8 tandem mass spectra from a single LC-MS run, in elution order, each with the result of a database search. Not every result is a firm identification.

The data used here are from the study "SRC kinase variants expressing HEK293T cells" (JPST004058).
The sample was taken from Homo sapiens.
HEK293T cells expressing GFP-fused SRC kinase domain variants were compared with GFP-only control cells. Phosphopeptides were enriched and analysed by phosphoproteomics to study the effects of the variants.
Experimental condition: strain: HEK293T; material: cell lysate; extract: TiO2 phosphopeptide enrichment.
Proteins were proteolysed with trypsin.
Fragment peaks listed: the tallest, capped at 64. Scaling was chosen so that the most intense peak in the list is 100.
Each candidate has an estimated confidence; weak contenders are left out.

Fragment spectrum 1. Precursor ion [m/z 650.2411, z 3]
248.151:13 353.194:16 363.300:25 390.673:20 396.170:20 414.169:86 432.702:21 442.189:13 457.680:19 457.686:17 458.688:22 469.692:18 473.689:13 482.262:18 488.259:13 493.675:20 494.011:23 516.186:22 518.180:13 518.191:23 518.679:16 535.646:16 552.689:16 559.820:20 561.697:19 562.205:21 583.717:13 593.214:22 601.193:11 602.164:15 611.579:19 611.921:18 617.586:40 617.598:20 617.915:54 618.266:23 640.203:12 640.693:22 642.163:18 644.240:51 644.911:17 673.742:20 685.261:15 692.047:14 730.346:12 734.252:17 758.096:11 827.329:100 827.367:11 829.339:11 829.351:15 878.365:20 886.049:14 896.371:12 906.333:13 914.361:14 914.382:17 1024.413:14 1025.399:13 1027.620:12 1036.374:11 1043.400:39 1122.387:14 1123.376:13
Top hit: HKSES(+79.97)PC(+57.02)ESPY(+79.97)PNEK
Confidence in the match: 85%
Other contenders: something unlisted (15%)
Mods: phosphorylation on S5, carbamidomethylation on C7 and phosphorylation on Y11; Precursor mass error: -4.9 ppm; Backbone bonds with an ion: 5 of 14; Protein's organism: Homo sapiens
Fragment assignments:
b2-H2O+: 248.15
b3+: 353.19
y6++: 414.17
y7++: 457.69
b8++: 518.18
b8++ isotope: 518.68
b9-H2O++: 552.69
b9++: 561.70
y9-H2O++: 593.21
precursor-H3PO4+++: 617.59
precursor-H3PO4+++ isotope: 617.92
precursor-H2O+++: 644.24
y11-H3PO4++: 685.26
y11++: 734.25
y6+: 827.33
y7+: 914.36
b9-H3PO4+: 1024.41
y8-H2O+: 1025.40
y8+: 1043.40
b9+: 1122.39

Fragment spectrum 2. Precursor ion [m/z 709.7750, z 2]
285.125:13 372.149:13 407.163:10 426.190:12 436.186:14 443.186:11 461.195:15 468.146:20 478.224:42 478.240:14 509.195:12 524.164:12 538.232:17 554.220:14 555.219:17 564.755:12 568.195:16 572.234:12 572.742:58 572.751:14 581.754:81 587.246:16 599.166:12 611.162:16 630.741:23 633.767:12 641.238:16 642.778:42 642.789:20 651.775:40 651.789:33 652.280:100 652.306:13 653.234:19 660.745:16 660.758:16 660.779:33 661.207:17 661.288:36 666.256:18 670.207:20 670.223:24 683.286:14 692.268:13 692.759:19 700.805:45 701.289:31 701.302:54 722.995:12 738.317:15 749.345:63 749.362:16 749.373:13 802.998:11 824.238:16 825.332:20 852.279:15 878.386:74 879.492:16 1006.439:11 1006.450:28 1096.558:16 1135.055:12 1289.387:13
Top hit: SASS(+79.97)GAEGDVSSER
Confidence in the match: 90%
Other contenders: SAS(+79.97)SGAEGDVSSER (5%)
Mods: phosphorylation on S4; Precursor mass error: -0.3 ppm; Backbone bonds with an ion: 6 of 13; Protein's organism: Homo sapiens
Fragment assignments (top candidate):
b5-H3PO4+: 372.15
b6-H3PO4+: 443.19
y4-NH3+: 461.20
y4+: 478.22
y11-H3PO4++: 538.23
b7-H3PO4+: 572.23
y12-H3PO4++: 581.75
y12++: 630.74
precursor-H3PO4++: 660.78
y13++: 666.26
b7+: 670.21
y7+: 749.35
b9-H2O+: 824.24
y8+: 878.39
y10+: 1006.44

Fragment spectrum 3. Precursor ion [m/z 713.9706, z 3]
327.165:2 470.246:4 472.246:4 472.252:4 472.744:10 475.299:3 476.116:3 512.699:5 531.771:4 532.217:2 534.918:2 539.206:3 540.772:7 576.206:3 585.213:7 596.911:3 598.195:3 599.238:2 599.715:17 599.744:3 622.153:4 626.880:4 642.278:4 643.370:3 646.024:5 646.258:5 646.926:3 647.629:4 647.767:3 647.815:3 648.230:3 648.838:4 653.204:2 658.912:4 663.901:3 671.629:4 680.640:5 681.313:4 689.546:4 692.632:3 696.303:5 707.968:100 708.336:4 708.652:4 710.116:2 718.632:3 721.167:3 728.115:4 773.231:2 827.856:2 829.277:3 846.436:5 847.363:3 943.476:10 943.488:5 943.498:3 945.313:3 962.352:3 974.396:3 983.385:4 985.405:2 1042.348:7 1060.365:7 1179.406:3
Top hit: ESRDY(+79.97)DVDHPGEADSVLR
Confidence in the match: 85%
Other contenders: something unlisted (15%)
Mods: phosphorylation on Y5; Precursor mass error: -0.3 ppm; Backbone bonds with an ion: 5 of 17; Protein's organism: Homo sapiens
Fragment assignments:
y9++: 472.25
y10-H2O++: 531.77
y10++: 540.77
y12++: 647.82
precursor-H3PO4+++: 681.31
precursor-H2O+++: 707.97
y8+: 846.44
y9+: 943.49
b17-H2O++: 974.40
b17++: 983.39
b8-H2O+: 1042.35
b8+: 1060.37
b9-H2O+: 1179.41

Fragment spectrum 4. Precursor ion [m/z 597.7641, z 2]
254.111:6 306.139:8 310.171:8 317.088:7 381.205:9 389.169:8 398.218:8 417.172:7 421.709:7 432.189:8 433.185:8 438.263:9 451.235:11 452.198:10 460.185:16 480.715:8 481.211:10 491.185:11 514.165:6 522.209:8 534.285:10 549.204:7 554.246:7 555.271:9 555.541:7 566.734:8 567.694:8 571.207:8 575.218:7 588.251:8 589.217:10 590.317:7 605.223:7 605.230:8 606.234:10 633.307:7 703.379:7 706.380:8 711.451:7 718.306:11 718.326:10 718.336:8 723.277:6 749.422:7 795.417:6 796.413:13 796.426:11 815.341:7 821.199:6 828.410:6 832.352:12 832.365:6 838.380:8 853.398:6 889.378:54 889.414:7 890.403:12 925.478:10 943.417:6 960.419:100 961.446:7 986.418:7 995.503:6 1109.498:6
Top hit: SFAGNLNTY(+79.97)K
Confidence in the match: 99%
Mods: phosphorylation on Y9; Precursor mass error: +1.5 ppm; Backbone bonds with an ion: 7 of 9; Protein's organism: Homo sapiens
Fragment assignments:
b3+: 306.14
b5-NH3+: 460.19
y8++: 480.72
y3+: 491.19
y9++: 554.25
y4+: 605.23
y5+: 718.33
y6-NH3+: 815.34
y6+: 832.37
y7+: 889.38
y8+: 960.42

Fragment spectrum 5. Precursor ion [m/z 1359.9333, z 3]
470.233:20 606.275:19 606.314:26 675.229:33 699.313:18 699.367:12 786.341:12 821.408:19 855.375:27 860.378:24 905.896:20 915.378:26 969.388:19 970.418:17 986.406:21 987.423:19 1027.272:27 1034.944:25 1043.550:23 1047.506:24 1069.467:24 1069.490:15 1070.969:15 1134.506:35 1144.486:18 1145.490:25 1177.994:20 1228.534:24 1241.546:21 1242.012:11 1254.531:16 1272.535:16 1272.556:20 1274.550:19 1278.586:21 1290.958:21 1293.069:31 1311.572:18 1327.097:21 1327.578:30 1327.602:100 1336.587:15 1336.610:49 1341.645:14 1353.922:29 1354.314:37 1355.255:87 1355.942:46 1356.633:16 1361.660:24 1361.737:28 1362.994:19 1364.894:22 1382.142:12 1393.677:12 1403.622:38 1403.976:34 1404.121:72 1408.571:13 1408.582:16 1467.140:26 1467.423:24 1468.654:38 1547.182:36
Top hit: NVQQDNSEAGTQPQVQTDAQQTSQS(+79.97)PPSPELTSEENK
Confidence in the match: 60%
Other contenders: NVQQDNSEAGTQPQVQTDAQQTSQSPPS(+79.97)PELTSEENK (15%); NVQQDNSEAGTQPQVQTDAQQTS(+79.97)QSPPSPELTSEENK (10%); something unlisted (15%)
Protein's organism: Homo sapiens
Fragment assignments (top candidate):
b4+: 470.23
y5+: 606.28
b6+: 699.31
b7+: 786.34
y15++: 855.38
y16++: 905.90
b8+: 915.38
b9-NH3+: 969.39
b9+: 986.41
y19++: 1069.47
b11+: 1144.49
b11+ isotope: 1145.49
y22++: 1241.55
b12-H2O+: 1254.53
b12+: 1272.54
precursor-H2O+++: 1353.92
y25++: 1403.62
y25++ isotope: 1404.12

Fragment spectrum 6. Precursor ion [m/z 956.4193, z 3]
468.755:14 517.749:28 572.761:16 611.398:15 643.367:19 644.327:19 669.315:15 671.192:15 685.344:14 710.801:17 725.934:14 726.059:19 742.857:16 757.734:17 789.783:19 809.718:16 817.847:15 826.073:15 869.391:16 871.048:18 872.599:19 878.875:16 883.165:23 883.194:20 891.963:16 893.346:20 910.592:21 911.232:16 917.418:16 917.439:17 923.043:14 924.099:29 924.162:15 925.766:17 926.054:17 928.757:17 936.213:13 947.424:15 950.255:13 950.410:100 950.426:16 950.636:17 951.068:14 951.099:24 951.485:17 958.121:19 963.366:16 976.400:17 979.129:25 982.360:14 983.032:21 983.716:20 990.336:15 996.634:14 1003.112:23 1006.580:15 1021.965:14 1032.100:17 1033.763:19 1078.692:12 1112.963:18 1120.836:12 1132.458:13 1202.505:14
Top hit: EEASLLSHS(+79.97)PGTSNQSQPC(+57.02)S(+79.97)PKPIR
Confidence in the match: 30%
Other contenders: EEASLLS(+79.97)HSPGTSNQSQPC(+57.02)S(+79.97)PKPIR (15%); something unlisted (55%)
Fragment assignments (top candidate):
y8-H3PO4++: 468.76
y8++: 517.75
y9-H2O++: 572.76
y16++: 917.42
precursor-H2O+++: 950.41
y19++: 1112.96

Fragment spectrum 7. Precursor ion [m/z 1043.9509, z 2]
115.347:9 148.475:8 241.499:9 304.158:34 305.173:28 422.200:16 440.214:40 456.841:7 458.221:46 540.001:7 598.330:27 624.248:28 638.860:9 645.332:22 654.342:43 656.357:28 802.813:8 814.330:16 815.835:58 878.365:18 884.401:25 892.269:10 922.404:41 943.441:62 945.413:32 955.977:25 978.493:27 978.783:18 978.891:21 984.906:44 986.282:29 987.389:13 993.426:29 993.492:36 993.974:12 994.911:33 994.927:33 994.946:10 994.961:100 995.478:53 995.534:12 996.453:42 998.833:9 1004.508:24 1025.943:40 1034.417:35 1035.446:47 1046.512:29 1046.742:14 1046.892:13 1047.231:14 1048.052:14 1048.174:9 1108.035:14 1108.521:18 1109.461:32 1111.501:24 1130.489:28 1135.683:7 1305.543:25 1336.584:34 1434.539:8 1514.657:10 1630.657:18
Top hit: TPASTPVSGT(+79.97)PQAS(+79.97)PMIER
Confidence in the match: 35%
Other contenders: TPASTPVS(+79.97)GTPQAS(+79.97)PMIER (20%); T(+79.97)PASTPVSGTPQAS(+79.97)PMIER (15%); something unlisted (30%)
Fragment assignments (top candidate):
y2+: 304.16
b5-H2O+: 440.21
b5+: 458.22
y5+: 645.33
b7+: 654.34
b11-H3PO4+: 978.49
y18-NH3++: 984.91
y18++: 993.43
precursor-H3PO4++: 994.96
precursor-NH3++: 1035.45

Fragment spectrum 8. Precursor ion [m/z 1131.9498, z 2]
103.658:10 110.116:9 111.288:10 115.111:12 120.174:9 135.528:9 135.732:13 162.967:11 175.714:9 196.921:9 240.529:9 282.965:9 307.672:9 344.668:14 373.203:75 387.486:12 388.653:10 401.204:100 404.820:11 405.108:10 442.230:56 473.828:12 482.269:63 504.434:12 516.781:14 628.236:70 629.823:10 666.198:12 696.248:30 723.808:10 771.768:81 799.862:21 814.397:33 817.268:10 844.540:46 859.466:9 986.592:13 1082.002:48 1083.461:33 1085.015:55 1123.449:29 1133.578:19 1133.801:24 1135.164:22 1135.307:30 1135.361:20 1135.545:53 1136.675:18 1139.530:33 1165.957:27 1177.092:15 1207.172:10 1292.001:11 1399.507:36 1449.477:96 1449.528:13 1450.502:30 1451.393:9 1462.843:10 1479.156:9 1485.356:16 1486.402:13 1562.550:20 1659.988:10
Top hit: LSEAVWQPEEHYSS(+79.97)S(+79.97)PEK
Confidence in the match: 35%
Other contenders: LSEAVWQPEEHYS(+79.97)SS(+79.97)PEK (35%); LSEAVWQPEEHY(+79.97)SSS(+79.97)PEK (15%); something unlisted (15%)
Protein's organism: Homo sapiens
Fragment assignments (top candidate):
y3+: 373.20
b4+: 401.20
y4-H3PO4+: 442.23
b5-H2O+: 482.27
y6-H3PO4+: 696.25
b7+: 814.40
precursor-NH3++: 1123.45
y11+: 1449.48